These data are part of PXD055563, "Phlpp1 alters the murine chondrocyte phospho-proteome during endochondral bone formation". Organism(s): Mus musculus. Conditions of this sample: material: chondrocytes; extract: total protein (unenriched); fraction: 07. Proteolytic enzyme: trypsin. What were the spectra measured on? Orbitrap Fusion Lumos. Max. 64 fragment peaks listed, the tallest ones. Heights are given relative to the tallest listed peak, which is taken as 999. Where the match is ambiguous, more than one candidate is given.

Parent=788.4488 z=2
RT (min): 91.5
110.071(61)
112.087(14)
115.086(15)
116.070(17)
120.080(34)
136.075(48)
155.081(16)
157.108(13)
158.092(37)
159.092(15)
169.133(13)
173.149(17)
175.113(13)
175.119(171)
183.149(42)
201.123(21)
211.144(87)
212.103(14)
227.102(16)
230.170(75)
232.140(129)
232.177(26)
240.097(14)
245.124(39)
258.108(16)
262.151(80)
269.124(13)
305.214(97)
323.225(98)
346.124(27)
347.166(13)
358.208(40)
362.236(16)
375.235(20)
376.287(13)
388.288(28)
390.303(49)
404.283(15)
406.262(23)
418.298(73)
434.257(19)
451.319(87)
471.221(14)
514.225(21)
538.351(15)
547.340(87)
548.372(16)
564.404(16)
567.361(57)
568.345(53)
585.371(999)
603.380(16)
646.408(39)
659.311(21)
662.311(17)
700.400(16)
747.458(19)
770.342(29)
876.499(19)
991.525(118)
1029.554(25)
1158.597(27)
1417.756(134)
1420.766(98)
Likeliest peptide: [TMTpro]-LEVTEDPLLSR - 99%
Modified residues: a TMTpro tag on the N-terminus | Formula: C63[13C]7H119N15[15N]2O23 | Protein's organism: Mus musculus | Measured neutral mass: 1574.883 Da | Residues the ladder does not order: P7-L8
What each peak is: 175.12 (y1); 262.15 (y2); 375.24 (y3); 585.37 (y5); 700.40 (y6); 1029.55 (y9); 1158.60 (y10); 418.30 (b1); 547.34 (b2); 646.41 (b3); 747.46 (b4); 876.50 (b5); 991.53 (b6); 157.11 (y1-H2O); 158.09 (y1-NH3); 245.12 (y2-NH3); 358.21 (y3-NH3); 567.36 (y5-H2O); 568.35 (y5-NH3); 390.30 (a1); 183.15 (internal-PL-CO); 201.12 (internal-VT); 211.14 (internal-PL); 346.12 (internal-TED); 112.09 (immonium R-NH3); 305.21 (whole tag)